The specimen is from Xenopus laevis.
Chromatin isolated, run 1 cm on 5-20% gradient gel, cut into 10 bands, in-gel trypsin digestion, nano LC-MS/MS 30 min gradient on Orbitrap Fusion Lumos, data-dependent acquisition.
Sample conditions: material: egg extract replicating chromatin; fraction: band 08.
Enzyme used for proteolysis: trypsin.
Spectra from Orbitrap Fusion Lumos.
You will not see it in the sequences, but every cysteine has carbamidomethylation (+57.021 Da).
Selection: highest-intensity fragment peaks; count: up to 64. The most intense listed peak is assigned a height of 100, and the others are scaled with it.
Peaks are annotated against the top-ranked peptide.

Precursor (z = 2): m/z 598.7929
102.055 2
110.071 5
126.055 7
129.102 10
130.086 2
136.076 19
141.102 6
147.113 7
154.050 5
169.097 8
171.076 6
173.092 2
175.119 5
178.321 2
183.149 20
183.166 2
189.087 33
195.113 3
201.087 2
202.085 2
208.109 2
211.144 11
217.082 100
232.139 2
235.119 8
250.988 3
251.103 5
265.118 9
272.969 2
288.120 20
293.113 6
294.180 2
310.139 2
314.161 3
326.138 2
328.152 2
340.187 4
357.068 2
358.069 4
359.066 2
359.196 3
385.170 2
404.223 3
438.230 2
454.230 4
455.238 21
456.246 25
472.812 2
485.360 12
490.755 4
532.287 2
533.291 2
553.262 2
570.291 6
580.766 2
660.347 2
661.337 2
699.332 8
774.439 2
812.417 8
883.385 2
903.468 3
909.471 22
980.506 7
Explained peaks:
147.113: y1
359.196: y3
456.246: y4
570.291: y5
699.332: y6
812.417: y7
909.471: y8
455.238: y8^2
980.506: y9
490.755: y9^2
217.082: b2
288.120: b3
385.170: b4
129.102: y1-H2O
130.086: y1-NH3
438.230: y4-H2O
553.262: y5-NH3
189.087: a2
141.102: AP-CO internal
169.097: AP internal
173.092: EA-CO internal
183.149: PI-CO internal
195.113: PP internal
201.087: EA internal
211.144: PI internal
310.139: PPD internal
340.187: PIE internal
454.230: PIEN internal
102.055: E immonium
Proposed peptides:
  SEAPIENPPDK | 99%
Share of listed intensity explained: 71%
Bonds covered: 8 of 10
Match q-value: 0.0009